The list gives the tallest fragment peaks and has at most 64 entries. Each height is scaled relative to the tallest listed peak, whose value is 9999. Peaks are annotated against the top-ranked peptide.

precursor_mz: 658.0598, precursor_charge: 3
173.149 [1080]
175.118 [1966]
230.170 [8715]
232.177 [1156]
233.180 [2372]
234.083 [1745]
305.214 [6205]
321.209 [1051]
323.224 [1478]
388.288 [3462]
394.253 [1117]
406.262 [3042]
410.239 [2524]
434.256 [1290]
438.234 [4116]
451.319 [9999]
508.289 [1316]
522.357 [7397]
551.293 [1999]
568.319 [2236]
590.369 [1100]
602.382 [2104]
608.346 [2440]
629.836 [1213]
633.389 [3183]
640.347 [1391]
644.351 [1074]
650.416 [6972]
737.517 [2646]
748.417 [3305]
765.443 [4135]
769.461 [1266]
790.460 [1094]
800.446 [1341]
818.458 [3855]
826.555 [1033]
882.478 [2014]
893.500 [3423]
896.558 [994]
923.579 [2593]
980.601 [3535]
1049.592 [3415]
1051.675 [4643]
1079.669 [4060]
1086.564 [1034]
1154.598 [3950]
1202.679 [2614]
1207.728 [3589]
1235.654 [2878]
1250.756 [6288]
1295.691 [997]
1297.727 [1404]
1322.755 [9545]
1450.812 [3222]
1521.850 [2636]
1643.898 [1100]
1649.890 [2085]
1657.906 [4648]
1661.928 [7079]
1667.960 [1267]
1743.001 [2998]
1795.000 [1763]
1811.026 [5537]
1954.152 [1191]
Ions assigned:
m/z 451.319: y1 +K(tmtpro)
m/z 522.357: y2 +A
m/z 650.416: y3 +Q
m/z 765.443: y4 +N(deam)
m/z 893.500: y5 +Q
m/z 1049.592: y7 +GV
m/z 1235.654: y9 +GE
m/z 737.517: b1 +(tmtpro)-K(tmtpro)
m/z 923.579: b3 +GE
m/z 980.601: b4 +G
m/z 1079.669: b5 +V
m/z 1207.728: b6 +Q
m/z 1322.755: b7 +N(deam)
m/z 1450.812: b8 +Q
m/z 1521.850: b9 +A
m/z 633.389: y3-17
m/z 748.417: y4-17
m/z 1051.675: a5
m/z 305.214: tag ion
Proposed sequence: (tmtpro)-K(tmtpro)GEGVQN(deam)QAK(tmtpro) (99%)
Elemental formula: C67[13C]21H149N17[15N]6O26; Monoisotopic mass: 1971.1571 Da; Error: +0.3 ppm; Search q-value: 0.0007; Precursor neutral mass: 1971.158 Da; Order not fixed by the main ion series: G2-E3

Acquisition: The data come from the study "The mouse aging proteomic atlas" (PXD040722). The sample comes from Mus musculus. The sample: strain: C57BL/6J; genotype: wild type; mixed in run: ages 6, 15, 24 and 30 months. For digestion, trypsin was used. The mass spectrometer used for acquisition was Orbitrap Fusion Lumos.